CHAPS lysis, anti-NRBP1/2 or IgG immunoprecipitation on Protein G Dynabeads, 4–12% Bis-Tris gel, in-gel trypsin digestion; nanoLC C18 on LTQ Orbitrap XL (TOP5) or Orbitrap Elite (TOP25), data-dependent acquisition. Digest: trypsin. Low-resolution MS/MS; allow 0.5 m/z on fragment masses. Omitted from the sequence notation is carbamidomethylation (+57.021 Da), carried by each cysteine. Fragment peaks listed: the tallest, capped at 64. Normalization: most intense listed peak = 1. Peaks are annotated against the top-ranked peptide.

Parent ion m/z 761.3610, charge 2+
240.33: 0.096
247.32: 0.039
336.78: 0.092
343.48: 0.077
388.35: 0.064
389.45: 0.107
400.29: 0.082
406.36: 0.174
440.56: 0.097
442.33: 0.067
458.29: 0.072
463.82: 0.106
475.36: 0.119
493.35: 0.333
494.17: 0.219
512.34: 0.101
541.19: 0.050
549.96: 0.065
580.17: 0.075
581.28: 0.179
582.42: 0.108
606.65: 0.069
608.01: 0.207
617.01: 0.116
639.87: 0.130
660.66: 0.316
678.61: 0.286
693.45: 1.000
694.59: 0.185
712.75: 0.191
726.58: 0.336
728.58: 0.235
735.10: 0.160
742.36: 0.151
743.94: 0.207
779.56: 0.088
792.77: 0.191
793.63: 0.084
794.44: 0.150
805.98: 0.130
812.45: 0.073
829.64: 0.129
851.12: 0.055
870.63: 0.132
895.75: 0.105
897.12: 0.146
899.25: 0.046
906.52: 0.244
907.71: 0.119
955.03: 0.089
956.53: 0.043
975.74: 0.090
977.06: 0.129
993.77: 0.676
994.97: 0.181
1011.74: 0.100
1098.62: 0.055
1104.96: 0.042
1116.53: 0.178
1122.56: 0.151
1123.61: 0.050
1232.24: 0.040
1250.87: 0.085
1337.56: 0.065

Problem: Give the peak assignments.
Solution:
| m/z | ion |
|---|---|
| 406.36 | y4 |
| 493.35 | y5 +S |
| 606.65 | y6 +L |
| 693.45 | y7 +S |
| 906.52 | y9 +NV |
| 993.77 | y10 +S |
| 1122.56 | y11 +E |
| 1250.87 | y12 +Q |
| 1337.56 | y13 +S |
| 400.29 | b4 |
| 829.64 | b8 |
| 1116.53 | b11 +SLS |
| 475.36 | y5-H2O |
| 660.66 | y13-H2O^2+ |
| 512.34 | b5-NH3 |
| 812.45 | b8-NH3 |
| 1098.62 | b11-H2O |
| 694.59 | y7 13C |
| 907.71 | y9 13C |
| 1123.61 | y11 13C |

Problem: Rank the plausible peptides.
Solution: SPSQESNVSLSGSSR - confident, 99%

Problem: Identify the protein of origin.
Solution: Transcription factor HIVEP3 (HIVEP3, Q5T1R4), residues 931 to 945.